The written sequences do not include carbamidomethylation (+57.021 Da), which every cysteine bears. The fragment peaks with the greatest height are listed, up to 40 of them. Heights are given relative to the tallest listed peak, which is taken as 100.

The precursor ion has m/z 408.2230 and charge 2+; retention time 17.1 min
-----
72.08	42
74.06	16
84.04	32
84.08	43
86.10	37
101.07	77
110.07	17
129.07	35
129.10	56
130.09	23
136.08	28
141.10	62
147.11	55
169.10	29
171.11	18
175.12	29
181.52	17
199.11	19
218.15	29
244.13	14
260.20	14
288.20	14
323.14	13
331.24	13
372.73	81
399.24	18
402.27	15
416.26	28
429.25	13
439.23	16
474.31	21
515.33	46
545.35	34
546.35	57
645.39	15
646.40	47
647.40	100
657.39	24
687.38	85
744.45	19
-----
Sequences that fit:
1. GAGDVQLR - 99%
PTMs: none | Formula: C33H58N12O12 | Monoisotopic mass: 814.4297 Da | Mass error: +2.1 ppm | Intensity explained: 31% | Cleavages seen: 5 of 7 | Precursor neutral mass: 814.431 Da | Order not shown by the fragments: G1-A2, G3-D4
Ions assigned:
y6: 687.38
a2: 101.07
y4: 515.33
immonium V: 72.08
immonium L/I: 86.10
b2: 129.07
immonium Q-17: 84.04
y1: 175.12
y3: 416.26
y2: 288.20

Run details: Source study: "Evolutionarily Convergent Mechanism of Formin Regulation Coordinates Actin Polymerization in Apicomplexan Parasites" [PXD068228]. The sample analysed here came from Toxoplasma gondii ME49. The sample: strain: ME49; extract: in-gel tryptic digest. Enzyme: trypsin. Instrument: Orbitrap Eclipse.